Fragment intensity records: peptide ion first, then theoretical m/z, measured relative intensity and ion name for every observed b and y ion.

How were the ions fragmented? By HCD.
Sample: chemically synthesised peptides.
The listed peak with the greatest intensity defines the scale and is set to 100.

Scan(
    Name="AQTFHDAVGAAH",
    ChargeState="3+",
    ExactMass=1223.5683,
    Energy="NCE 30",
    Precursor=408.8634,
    peak_list=[(156.077, 100, "y1"), (200.103, 20, "b2"), (227.114, 26, "y2"), (298.151, 5, "y3"), (301.151, 2, "b3"), (355.172, 38, "y4"), (386.175, 10, "b7++"), (389.186, 53, "y8++"), (454.241, 12, "y5"), (462.720, 8, "y9++"), (513.244, 14, "y10++"), (525.278, 14, "y6"), (577.273, 1, "y11++"), (640.305, 22, "y7"), (700.305, 3, "b6"), (771.342, 4, "b7"), (777.364, 11, "y8"), (870.410, 3, "b8")]
)

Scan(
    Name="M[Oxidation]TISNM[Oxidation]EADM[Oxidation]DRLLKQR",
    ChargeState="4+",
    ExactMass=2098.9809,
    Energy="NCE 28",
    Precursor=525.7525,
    peak_list=[(175.119, 2, "y1"), (249.090, 17, "b2"), (271.852, 2, "y6+++"), (362.174, 9, "b3"), (407.275, 8, "y6++"), (421.228, 6, "y10+++"), (431.272, 4, "y3"), (449.206, 2, "b4"), (464.242, 7, "y11+++"), (513.254, 13, "y12+++"), (538.306, 12, "y8++"), (551.268, 10, "y13+++"), (563.249, 16, "b5"), (580.279, 24, "y14+++"), (595.819, 67, "y9++"), (617.973, 16, "y15+++"), (631.338, 100, "y10++"), (695.859, 67, "y11++"), (710.285, 6, "b6"), (769.377, 8, "y12++"), (826.398, 5, "y13++"), (869.914, 14, "y14++")]
)

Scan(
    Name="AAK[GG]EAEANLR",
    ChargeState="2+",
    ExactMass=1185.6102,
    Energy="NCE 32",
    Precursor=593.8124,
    peak_list=[(143.081, 3, "b2"), (175.119, 6, "y1"), (288.203, 4, "y2"), (385.219, 41, "b3"), (402.246, 7, "y3"), (473.283, 19, "y4"), (514.262, 10, "b4"), (522.775, 44, "y8++"), (558.294, 8, "y9++"), (585.299, 7, "b5"), (602.326, 23, "y5"), (673.363, 75, "y6"), (785.379, 5, "b7"), (802.405, 100, "y7"), (1044.543, 13, "y8")]
)

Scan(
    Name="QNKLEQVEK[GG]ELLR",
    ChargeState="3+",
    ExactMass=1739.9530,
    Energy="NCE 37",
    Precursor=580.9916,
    peak_list=[(175.119, 54, "y1"), (243.109, 6, "b2"), (288.203, 28, "y2"), (371.198, 8, "b6++"), (386.737, 4, "y5++"), (401.287, 56, "y3"), (484.288, 5, "b4"), (530.330, 100, "y4"), (613.330, 18, "b5"), (741.389, 5, "b6"), (749.933, 7, "y11++"), (772.468, 71, "y5"), (901.510, 86, "y6"), (969.500, 8, "b8"), (1000.579, 32, "y7"), (1128.637, 7, "y8"), (1257.680, 6, "y9")]
)

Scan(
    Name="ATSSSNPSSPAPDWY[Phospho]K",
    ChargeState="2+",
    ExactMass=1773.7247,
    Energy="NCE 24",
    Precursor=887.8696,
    peak_list=[(147.113, 2, "y1"), (173.092, 3, "b2"), (347.156, 4, "b4"), (390.142, 13, "y2"), (434.188, 3, "b5"), (548.231, 22, "b6"), (576.222, 7, "y3"), (614.258, 12, "y10++"), (645.284, 2, "b7"), (671.279, 4, "y11++"), (691.249, 2, "y4"), (714.795, 1, "y12++"), (732.316, 5, "b8"), (758.311, 6, "y13++"), (788.302, 48, "y5"), (801.827, 13, "y14++"), (819.348, 12, "b9"), (852.351, 4, "y15++"), (859.339, 5, "y6"), (956.391, 55, "y7"), (987.438, 15, "b11"), (1043.423, 17, "y8"), (1130.455, 10, "y9"), (1199.517, 4, "b13"), (1227.508, 100, "y10"), (1341.551, 9, "y11"), (1385.597, 2, "b14"), (1428.583, 6, "y12"), (1515.615, 1, "y13"), (1602.647, 1, "y14")]
)